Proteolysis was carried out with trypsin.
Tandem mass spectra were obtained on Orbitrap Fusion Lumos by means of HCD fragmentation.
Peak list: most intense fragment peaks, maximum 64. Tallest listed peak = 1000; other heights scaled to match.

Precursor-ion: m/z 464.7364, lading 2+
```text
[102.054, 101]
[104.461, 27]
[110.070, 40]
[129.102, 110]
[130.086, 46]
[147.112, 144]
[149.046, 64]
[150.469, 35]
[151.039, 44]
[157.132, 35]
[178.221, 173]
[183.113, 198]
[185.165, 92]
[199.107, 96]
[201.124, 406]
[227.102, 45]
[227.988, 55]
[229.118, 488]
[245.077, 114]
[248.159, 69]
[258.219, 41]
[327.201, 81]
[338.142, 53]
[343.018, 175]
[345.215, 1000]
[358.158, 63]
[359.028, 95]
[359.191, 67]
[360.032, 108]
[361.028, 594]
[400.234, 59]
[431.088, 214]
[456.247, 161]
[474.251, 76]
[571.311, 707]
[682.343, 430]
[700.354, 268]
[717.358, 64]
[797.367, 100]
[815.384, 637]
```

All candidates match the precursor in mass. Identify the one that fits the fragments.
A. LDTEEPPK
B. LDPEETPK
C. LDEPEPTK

LDEPEPTK, option C. For the b and y ions, the match counts are 4 for A, 6 for B and 9 for C.

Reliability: confident, 99%
Peak identities: 345.22 y(3) | 571.31 y(5) | 815.38 y(7) | 229.12 b(2) | 682.34 y(6)-H2O | 201.12 a(2) | 700.35 y(6) | 456.25 y(4)-H2O | 147.11 y(1) | 245.08 internal-DE | 129.10 y(1)-H2O | 102.05 E immonium | 797.37 y(7)-H2O | 199.11 internal-PT | 327.20 y(3)-H2O | 474.25 y(4) | 248.16 y(2) | 358.16 b(3) | 130.09 y(1)-NH3 | 227.10 internal-EP